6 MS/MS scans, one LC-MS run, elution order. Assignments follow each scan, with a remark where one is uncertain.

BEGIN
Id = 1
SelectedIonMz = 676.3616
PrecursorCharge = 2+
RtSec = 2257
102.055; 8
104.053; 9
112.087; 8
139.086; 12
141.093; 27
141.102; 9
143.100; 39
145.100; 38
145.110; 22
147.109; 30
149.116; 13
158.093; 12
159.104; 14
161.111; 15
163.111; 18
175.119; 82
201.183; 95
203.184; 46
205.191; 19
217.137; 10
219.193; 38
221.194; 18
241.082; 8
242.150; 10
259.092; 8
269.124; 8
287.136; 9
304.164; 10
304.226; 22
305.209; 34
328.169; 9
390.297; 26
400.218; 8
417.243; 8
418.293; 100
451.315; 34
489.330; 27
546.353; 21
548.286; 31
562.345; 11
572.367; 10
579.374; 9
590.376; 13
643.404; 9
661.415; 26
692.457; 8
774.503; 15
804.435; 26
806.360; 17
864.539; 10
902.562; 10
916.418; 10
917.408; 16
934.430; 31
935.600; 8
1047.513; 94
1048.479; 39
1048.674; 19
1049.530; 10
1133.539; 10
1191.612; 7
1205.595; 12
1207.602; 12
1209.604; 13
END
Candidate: (itraq8)-LQEEMLQ(deam)R
Reliability: 99%
Calculated mass: 1350.7120 Da; Intensity explained: 33%
Marked peaks:
b1 418.293
y1 175.119
tag ion 305.209
y4 548.286
y7 934.430
a1 390.297
b4 804.435
b2 546.353
y6 806.360
y7-NH3 917.408
y1-NH3 158.093
y7-H2O 916.418
y2 304.164
immonium M 104.053
y2-NH3 287.136
y3-NH3 400.218
immonium R-NH3 112.087
immonium E 102.055
y3 417.243

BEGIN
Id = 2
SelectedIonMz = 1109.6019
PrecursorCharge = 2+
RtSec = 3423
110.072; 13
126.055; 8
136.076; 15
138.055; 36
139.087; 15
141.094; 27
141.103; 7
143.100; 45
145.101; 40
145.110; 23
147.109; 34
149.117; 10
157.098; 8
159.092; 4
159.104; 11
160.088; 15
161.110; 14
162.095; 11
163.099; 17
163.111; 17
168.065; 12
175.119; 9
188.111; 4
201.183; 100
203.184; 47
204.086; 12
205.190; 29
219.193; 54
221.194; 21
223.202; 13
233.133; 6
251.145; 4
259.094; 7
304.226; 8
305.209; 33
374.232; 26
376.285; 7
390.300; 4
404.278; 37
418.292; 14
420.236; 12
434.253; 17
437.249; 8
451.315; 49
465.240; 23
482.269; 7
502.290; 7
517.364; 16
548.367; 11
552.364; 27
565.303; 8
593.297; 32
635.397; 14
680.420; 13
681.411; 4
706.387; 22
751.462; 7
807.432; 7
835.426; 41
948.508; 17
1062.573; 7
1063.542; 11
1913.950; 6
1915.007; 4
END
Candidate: (itraq8)-C(cam)QLEIN(deam)FNTLQTK(itraq8)
Reliability: 80%
Other contenders: (itraq8)-C(cam)QLEINFN(deam)TLQTK(itraq8) (5%); (itraq8)-C(cam)QLEINFNTLQTK(itraq8) as its M+1 isotope (5%)
Marked peaks, assuming the first:
y1 451.315
b4 835.426
tag ion 305.209
b2 593.297
y2 552.364
b1 465.240
b3 706.387
b5 948.508
y3 680.420
b6 1063.542
a2 565.303
a1 437.249
a4 807.432

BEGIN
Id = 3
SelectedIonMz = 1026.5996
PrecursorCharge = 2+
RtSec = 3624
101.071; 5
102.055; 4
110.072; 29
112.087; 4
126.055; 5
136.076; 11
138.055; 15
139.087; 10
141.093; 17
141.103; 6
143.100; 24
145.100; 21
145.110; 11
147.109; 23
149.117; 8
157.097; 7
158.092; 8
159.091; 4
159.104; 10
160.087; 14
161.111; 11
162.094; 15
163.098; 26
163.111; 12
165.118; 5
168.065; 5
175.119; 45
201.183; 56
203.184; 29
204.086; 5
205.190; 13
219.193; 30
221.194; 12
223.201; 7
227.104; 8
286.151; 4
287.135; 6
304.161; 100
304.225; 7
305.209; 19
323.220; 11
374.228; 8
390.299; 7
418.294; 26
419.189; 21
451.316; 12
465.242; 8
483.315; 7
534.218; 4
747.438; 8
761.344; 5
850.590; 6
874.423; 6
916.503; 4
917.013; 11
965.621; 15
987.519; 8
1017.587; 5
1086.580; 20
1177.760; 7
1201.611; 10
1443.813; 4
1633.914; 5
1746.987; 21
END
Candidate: (itraq8)-LK(itraq8)DVLLQVDDER as its M+1 isotope
Reliability: 99%
Calculated mass: 2050.1884 Da; Intensity explained: 36%
Marked peaks:
y2 304.161
y1 175.119
b1 418.294
y3 419.189
y9 1086.580
b3 965.621
y10 1201.611
y8 987.519
y1-NH3 158.092
b5 1177.760
a1 390.299
y7 874.423
y2-NH3 287.135
b2 850.590
y6 761.344
immonium Q 101.071
y11 1633.914
prec-NH3++ 1017.587
y2-H2O 286.151
y4 534.218
immonium R-NH3 112.087
immonium E 102.055

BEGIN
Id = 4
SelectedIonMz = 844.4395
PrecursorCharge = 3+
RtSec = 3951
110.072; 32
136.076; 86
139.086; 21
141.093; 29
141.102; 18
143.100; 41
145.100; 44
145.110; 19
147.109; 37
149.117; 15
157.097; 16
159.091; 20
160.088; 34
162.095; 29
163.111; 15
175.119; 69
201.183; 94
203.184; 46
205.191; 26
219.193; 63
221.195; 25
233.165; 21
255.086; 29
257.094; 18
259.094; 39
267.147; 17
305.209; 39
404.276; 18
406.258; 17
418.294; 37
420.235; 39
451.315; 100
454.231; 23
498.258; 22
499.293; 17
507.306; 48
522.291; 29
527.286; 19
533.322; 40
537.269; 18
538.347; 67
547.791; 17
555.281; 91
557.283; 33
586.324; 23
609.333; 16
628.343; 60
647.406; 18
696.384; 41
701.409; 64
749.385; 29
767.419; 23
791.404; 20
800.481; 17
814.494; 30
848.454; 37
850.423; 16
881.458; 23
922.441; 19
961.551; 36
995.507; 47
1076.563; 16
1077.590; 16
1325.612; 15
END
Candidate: (itraq8)-TTPPM(ox)LDSDGSFFLYSK(itraq8) as its M+1 isotope
Reliability: 60%
Other contenders: (itraq8)-TTP(ox)PMLDSDGSFFLYSK(itraq8) as its M+1 isotope (20%); (itraq8)-TTPP(ox)MLDSDGSFFLYSK(itraq8) as its M+1 isotope (20%)
Marked peaks, assuming the first:
y1 451.315
immonium Y 136.076
y2 538.347
b4 701.409
b2 507.306
tag ion 305.209
b5 848.454
y4 814.494
b1 406.258
b7 1076.563

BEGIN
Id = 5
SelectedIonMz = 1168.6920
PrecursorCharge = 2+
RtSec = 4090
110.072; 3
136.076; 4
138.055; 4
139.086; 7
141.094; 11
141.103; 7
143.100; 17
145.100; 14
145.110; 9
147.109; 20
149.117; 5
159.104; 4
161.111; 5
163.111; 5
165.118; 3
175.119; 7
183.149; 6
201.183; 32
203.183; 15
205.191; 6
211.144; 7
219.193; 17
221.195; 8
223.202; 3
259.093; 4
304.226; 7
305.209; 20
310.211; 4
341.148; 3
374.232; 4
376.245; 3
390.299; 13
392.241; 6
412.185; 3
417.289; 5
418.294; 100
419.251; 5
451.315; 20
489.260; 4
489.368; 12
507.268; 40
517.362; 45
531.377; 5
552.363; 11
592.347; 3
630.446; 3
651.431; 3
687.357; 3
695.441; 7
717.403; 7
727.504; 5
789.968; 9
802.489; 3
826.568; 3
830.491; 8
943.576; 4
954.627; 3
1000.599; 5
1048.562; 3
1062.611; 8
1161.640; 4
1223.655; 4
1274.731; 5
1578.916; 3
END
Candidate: (itraq8)-LVPLVQATFPENAVTK(itraq8) as its M+1 isotope
Reliability: 99%
Calculated mass: 2334.3772 Da; Intensity explained: 39%
Marked peaks:
b1 418.294
b2 517.362
y1 451.315
tag ion 305.209
a1 390.299
a2 489.368
y2 552.363
y7 1062.611
b4 727.504
internal VPL 310.211
b5 826.568
b6 954.627
y3 651.431

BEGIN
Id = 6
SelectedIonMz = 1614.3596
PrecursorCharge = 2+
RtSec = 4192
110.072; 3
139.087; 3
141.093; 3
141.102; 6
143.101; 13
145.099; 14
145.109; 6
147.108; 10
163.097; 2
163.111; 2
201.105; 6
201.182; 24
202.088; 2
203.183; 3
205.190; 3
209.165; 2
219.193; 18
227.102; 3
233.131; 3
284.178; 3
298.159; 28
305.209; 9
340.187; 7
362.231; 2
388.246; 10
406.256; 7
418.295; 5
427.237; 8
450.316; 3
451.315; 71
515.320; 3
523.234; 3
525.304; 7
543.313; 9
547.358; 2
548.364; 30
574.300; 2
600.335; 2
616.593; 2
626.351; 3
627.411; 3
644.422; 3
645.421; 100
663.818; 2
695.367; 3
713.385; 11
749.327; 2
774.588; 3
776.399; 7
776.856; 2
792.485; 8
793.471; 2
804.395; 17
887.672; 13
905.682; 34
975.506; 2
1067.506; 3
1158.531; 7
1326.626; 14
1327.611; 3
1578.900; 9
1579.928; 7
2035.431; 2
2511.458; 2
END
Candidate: (itraq8)-THTC(cam)PPC(cam)PAPELLGGPSVFLFPPK(itraq8)
Reliability: 90%
Calculated mass: 3226.7133 Da; Intensity explained: 51%
Marked peaks:
y3 645.421
y1 451.315
y2 548.364
b4 804.395
b9 1326.626
tag ion 305.209
b2 543.313
y4 792.485
b1 406.256
internal PEL 340.187
b7 1158.531
a4 776.399
b2-H2O 525.304
internal PE 227.102
a2 515.320
b3-H2O 626.351
y3-H2O 627.411
immonium H 110.072

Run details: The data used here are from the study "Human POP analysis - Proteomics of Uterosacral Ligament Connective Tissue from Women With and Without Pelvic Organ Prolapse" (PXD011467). Sample species: Homo sapiens. The study looks for proteins that differ in uterosacral ligament connective tissue between women with pelvic organ prolapse and control women. Tissue from four prolapse patients and four controls was labelled with iTRAQ, and the labelled samples were pooled and analysed together; candidates were checked by western blot. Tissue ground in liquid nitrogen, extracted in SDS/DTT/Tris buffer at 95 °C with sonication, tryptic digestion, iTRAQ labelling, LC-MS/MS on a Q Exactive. Sample details: material: uterosacral ligament connective tissue. The protease here was trypsin. Mass spectrometer used: Q Exactive.